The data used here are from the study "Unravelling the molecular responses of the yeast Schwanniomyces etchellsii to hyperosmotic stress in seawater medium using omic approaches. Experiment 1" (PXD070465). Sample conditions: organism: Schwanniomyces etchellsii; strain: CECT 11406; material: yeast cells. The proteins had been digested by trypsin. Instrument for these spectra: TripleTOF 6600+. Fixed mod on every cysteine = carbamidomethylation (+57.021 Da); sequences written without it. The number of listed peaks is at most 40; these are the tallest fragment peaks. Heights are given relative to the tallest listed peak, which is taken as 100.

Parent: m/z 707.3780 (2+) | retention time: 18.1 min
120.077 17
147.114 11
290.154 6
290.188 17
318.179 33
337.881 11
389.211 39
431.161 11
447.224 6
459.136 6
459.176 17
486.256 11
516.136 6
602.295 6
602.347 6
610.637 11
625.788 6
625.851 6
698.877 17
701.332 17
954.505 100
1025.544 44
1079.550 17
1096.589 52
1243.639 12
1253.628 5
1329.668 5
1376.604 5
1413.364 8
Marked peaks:
y1 +K: 147.114
y9: 954.505
y10 +A: 1025.544
y11 +A: 1096.589
b3 +FIG: 318.179
b4 +A: 389.211
y11-NH3: 1079.550
a3: 290.188
prec-NH3++: 698.877
Ranking:
1) FIGAAETVIHNGGK, 85%
2) none of these, 15%
Backbone bonds with an ion: 4 of 13
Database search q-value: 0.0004